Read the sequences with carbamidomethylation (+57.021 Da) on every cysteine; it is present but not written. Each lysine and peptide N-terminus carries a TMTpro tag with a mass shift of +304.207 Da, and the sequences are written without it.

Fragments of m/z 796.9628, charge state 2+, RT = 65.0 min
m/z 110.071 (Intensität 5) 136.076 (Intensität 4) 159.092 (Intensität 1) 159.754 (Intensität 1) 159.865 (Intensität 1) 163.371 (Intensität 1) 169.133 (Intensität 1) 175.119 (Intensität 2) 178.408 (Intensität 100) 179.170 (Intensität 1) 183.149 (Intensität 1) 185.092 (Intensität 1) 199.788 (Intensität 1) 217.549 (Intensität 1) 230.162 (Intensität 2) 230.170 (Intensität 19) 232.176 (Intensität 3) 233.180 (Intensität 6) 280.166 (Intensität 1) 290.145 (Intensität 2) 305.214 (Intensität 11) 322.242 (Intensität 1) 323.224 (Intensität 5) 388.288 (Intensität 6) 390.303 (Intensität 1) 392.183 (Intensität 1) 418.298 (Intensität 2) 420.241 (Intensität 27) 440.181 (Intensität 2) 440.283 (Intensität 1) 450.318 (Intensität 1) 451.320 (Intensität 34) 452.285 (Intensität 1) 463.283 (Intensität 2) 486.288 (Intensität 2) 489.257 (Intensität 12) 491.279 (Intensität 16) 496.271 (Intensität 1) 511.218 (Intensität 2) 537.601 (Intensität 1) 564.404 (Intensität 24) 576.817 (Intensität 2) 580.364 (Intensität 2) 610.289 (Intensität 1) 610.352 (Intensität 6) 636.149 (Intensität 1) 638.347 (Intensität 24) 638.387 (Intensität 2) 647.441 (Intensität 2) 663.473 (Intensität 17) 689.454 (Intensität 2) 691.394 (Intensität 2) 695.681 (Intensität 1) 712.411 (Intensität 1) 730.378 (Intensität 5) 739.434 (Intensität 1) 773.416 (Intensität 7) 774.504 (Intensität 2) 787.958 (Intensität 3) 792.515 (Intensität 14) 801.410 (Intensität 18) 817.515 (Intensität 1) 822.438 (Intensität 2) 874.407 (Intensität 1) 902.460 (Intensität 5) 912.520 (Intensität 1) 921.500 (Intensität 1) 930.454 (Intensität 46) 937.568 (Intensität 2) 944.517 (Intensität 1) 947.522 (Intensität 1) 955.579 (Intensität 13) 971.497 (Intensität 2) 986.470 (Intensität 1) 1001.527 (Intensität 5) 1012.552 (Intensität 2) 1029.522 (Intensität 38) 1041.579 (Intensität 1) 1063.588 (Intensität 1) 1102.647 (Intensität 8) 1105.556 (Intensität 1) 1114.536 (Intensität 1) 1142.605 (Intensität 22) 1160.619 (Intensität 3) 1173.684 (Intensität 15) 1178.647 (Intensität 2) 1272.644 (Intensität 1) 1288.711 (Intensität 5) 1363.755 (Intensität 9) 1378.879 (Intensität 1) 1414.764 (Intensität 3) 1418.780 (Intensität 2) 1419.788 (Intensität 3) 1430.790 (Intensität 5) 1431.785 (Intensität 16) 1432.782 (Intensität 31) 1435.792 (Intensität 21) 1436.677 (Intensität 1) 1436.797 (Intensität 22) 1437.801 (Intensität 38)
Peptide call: DAFYEVLK, confident
Mods: only the fixed ones | Error: +0.2 ppm | Bond coverage: 7 of 7 | Organism: Homo sapiens | Measured neutral mass: 1591.911 Da
Identified fragments: b5 930.454; b6 1029.522; y1 451.320; b1 420.241; b3 638.347; y2 564.404; b7 1142.605; b4 801.410; y3 663.473; b2 491.279; y7 1173.684; y4 792.515; y5 955.579; whole tag 305.214; y6 1102.647; a4 773.416; a3 610.352; a6 1001.527; a5 902.460; immonium Y 136.076; parent-18(2+) 787.958; int(AFYE) 511.218; a2 463.283; y4-18 774.504; int(FYE) 440.181; y5-18 937.568; int(YEV) 392.183

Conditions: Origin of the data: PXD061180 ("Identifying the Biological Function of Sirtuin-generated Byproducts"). This sample is of Homo sapiens origin. Sample conditions: strain: HCT116; material: cell lysate; extract: soluble fraction after 48-58 °C heat gradient; multiplexed treatments: water control, O-acetyl-ADP-ribose, ADP-ribose, nicotinamide, NAD, AMP (1 mM each). Enzyme: trypsin. Which instrument and fragmentation? Orbitrap Fusion Lumos and HCD.